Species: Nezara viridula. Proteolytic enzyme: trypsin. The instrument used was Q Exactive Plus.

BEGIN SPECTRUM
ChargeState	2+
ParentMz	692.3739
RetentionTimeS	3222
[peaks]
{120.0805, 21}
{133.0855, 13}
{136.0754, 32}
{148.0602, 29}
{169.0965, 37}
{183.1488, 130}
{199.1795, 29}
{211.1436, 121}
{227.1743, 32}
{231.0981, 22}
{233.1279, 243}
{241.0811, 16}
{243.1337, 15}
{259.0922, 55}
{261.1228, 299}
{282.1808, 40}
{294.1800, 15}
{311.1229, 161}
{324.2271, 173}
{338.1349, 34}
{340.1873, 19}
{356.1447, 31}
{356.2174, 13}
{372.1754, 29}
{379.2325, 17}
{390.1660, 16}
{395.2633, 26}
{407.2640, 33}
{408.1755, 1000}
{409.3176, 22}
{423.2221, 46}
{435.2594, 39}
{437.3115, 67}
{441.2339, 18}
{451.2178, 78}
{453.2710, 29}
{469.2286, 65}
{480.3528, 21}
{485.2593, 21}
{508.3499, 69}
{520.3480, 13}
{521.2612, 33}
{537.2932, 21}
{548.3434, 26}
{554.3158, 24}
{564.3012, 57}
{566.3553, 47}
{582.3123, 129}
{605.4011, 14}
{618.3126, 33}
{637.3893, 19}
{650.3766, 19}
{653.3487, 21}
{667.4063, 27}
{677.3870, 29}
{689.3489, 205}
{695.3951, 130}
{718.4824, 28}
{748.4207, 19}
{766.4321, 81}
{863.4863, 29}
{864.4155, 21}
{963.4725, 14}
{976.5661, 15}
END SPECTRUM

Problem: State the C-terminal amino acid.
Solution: Glutamate, E.

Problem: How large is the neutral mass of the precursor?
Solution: By the relation M = (m/z − 1.00728) × 2, M is 1382.733 Da.

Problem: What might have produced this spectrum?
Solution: EEPILLAPIPYE
Reliability: 99%

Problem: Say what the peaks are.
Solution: 408.1755 is y3, 261.1228 is internal-PY, 233.1279 is internal-PY-CO, 689.3489 is y6, 324.2271 is internal-PIL, 311.1229 is y2, 183.1488 is internal-PI-CO, 695.3951 is b6, 582.3123 is b5, 211.1436 is internal-PI, 766.4321 is b7, 451.2178 is b4-H2O, 508.3499 is internal-PILLA, 437.3115 is internal-PILL, 469.2286 is b4, 564.3012 is b5-H2O, 259.0922 is b2, 282.1808 is internal-LAP, 169.0965 is internal-AP, 338.1349 is b3-H2O, 618.3126 is y5, 521.2612 is y4, 227.1743 is internal-IL, 136.0754 is immonium Y, 356.1447 is b3, 863.4863 is b8, 148.0602 is y1, 199.1795 is internal-IL-CO, 453.2710 is internal-EPIL, 677.3870 is b6-H2O, 395.2633 is internal-LLAP, 554.3158 is a5, 231.0981 is a2, 340.1873 is internal-EPI, 748.4207 is b7-H2O, 441.2339 is a4, 379.2325 is internal-APIP, 241.0811 is b2-H2O, 390.1660 is y3-H2O, 976.5661 is b9, 605.4011 is internal-PILLAP

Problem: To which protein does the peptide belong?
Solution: Large ribosomal subunit protein eL21 (NEZAVI_LOCUS5295, A0A9P0H4K8), residues 145 to 156.

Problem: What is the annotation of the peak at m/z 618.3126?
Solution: It is y5 at m/z 618.3126: the last 5 residues (PIPYE), charge 1+.